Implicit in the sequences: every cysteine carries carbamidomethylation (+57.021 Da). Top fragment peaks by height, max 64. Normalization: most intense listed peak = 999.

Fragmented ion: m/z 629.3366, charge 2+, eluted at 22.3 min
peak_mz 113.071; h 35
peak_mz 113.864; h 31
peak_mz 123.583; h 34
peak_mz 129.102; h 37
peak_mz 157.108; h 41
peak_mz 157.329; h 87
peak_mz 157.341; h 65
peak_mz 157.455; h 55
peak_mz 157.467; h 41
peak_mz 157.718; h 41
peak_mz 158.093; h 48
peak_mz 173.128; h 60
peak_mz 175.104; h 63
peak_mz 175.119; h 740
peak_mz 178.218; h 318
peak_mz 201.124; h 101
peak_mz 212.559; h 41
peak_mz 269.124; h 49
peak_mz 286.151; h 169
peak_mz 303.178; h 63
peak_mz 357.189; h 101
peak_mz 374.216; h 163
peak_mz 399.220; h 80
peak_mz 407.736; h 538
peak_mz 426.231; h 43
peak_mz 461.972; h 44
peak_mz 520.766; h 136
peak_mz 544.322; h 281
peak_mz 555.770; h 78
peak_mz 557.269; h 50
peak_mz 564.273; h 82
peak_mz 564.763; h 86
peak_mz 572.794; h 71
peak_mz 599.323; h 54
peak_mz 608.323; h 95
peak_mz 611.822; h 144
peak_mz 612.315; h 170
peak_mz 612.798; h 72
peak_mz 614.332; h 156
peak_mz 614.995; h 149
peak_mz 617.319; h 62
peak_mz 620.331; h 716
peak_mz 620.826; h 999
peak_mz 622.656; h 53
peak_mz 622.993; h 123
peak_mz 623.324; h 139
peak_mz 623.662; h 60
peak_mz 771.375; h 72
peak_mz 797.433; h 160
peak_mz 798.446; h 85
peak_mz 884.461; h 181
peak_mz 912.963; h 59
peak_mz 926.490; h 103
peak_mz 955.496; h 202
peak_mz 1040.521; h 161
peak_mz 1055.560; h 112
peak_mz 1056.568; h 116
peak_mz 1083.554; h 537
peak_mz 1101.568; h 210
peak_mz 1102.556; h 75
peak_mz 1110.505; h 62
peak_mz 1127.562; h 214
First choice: LSNENRGIAQR
Assignment confidence: 0.99
Formula: C50H88N20O18 | Theoretical neutral mass: 1256.6585 Da | Precursor error: +0.1 ppm
Matched peaks: {"620.826": "parent-NH3++", "175.119": "y1", "620.331": "parent-H2O++", "407.736": "y7++", "1083.554": "b10", "544.322": "y5", "1127.562": "y10-NH3", "955.496": "b9", "884.461": "b8", "286.151": "y2-NH3", "374.216": "y3", "1040.521": "y9-NH3", "797.433": "y7-NH3", "520.766": "y9-NH3++", "1056.568": "a10 iso1", "1055.560": "a10", "201.124": "b2", "357.189": "y3-NH3", "399.220": "y7-NH3++", "771.375": "b7", "572.794": "y10++", "303.178": "y2", "173.128": "a2", "158.093": "y1-NH3", "157.108": "y1-H2O"}

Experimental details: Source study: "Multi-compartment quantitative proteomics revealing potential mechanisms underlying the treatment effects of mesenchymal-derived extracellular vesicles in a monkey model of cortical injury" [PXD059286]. Sample origin: Macaca mulatta. Sample conditions: material: depleted plasma; health: cortical injury of primary motor cortex; time: 14 days after injury (before second infusion). Proteins were proteolysed with trypsin. Recorded with HCD fragmentation (instrument: Orbitrap Fusion Lumos).